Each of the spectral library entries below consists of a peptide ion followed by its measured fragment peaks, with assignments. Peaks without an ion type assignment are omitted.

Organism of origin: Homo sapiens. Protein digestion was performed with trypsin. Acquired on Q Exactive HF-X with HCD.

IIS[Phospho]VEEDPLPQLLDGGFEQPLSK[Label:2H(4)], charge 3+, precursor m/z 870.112
211.144, 7 (int. PL)
226.119, 100 (int. PQ)
227.175, 10 (b2)
229.120, 5 (int. VE)
238.171, 17 (y2)
296.197, 12 (b3-H3PO4)
298.176, 8 (int. PLS)
339.203, 37 (int. LPQ)
377.148, 5 (int. DGGF)
394.176, 5 (b3)
395.267, 22 (b4-H3PO4)
436.259, 5 (int. PLPQ)
448.307, 89 (y4)
452.288, 11 (int. LPQL)
524.306, 10 (b5-H3PO4)
558.354, 6 (y5-H2O)
559.341, 13 (y5-NH3)
567.318, 27 (int. PQLLD)
576.365, 8 (y5)
622.285, 7 (b5)
653.354, 16 (b6-H3PO4)
705.410, 15 (y6)
758.404, 7 (y14-NH3^2+)
766.917, 24 (y14^2+)
768.380, 28 (b7-H3PO4)
852.476, 9 (y7)
865.433, 15 (b8-H3PO4)
866.349, 26 (b7)
909.499, 15 (y8)
963.406, 5 (b8)
966.522, 55 (y9)
978.518, 60 (b9-H3PO4)
1064.533, 5 (y10-NH3)
1076.495, 32 (b9)
1081.548, 72 (y10)
1194.628, 33 (y11)
1203.617, 10 (b11-H3PO4)
1301.614, 9 (b11)
1307.723, 25 (y12)
1532.844, 19 (y14)
Match probability: 0.99

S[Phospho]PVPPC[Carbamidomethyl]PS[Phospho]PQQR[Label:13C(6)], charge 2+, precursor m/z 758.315
266.150, 26 (b3-H3PO4)
355.144, 8 (int. PPC[Carbamidomethyl])
364.127, 23 (b3)
527.765, 63 (y9-H3PO4^2+)
534.311, 25 (y4)
567.750, 7 (y9-H2O^2+)
576.753, 100 (y9^2+)
674.819, 6 (y11^2+)
700.390, 25 (y6-H3PO4)
798.357, 9 (y6)
860.429, 6 (y7-H3PO4)
957.477, 9 (y8-H3PO4)
1054.522, 27 (y9-H3PO4)
1152.494, 17 (y9)
1250.634, 5 (y11-H3PO4)
Match probability: 0.99